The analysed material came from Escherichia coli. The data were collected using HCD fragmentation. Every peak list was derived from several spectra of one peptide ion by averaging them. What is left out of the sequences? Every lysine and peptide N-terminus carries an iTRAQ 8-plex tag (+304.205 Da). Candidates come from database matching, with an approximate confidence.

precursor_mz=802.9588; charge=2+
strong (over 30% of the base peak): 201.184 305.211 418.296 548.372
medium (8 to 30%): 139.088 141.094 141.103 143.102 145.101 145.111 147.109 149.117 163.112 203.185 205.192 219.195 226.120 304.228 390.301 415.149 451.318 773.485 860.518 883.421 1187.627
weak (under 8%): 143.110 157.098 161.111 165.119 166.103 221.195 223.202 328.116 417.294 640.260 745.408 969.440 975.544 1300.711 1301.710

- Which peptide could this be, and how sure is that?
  {"IPDDSPQPK": 0.99}

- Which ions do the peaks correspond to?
  451.318: y1
548.372: y2
773.485: y4
860.518: y5
975.544: y6
1187.627: y8
418.296: b1
745.408: b4
390.301: a1
226.120: int PQ
328.116: int PDD
415.149: int PDDS
640.260: int PDDSPQ
305.211: whole tag

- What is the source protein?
  Magnesium and cobalt efflux protein CorC (corC, P0AE78), residues 281 to 289.

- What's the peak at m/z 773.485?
  Ion y4 is the peak at m/z 773.485: the last 4 residues (PQPK), charge 1+.